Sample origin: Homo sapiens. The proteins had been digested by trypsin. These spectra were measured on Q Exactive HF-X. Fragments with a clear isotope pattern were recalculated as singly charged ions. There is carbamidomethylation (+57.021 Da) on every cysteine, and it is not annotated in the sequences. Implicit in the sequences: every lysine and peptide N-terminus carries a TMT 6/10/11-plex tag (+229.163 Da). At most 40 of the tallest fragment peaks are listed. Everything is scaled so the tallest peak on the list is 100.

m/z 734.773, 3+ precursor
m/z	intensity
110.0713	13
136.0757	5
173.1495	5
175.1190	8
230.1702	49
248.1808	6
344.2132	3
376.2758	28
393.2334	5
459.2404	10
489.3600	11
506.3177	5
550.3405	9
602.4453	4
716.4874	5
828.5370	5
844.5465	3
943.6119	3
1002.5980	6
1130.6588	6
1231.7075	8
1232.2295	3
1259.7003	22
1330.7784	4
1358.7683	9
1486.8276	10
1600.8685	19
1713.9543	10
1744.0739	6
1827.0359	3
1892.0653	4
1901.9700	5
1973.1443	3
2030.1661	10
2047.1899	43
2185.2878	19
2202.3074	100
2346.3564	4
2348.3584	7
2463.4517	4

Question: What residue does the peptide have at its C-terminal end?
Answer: Lysine, i.e. K.

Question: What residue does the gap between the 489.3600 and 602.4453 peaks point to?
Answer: The gap amounts to 113.0853; the matching residue is leucine or isoleucine (L/I) at residue mass 113.0841.

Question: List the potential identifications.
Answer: NDSVKQEVQNLIK - 99%

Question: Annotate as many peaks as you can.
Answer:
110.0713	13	unknown
136.0757	5	unknown
173.1495	5	unknown
175.1190	8	unknown
230.1702	49	tag ion
248.1808	6	unknown
344.2132	3	b1
376.2758	28	y1
393.2334	5	unknown
459.2404	10	b2
489.3600	11	y2
506.3177	5	unknown
550.3405	9	unknown
602.4453	4	y3
716.4874	5	y4
828.5370	5	unknown
844.5465	3	y5
943.6119	3	y6
1002.5980	6	b5
1130.6588	6	b6
1231.7075	8	a7
1232.2295	3	unknown
1259.7003	22	b7
1330.7784	4	a8
1358.7683	9	b8
1486.8276	10	b9
1600.8685	19	b10
1713.9543	10	b11
1744.0739	6	y11
1827.0359	3	b12
1892.0653	4	unknown
1901.9700	5	unknown
1973.1443	3	unknown
2030.1661	10	unknown
2047.1899	43	unknown
2185.2878	19	unknown
2202.3074	100	precursor
2346.3564	4	unknown
2348.3584	7	unknown
2463.4517	4	unknown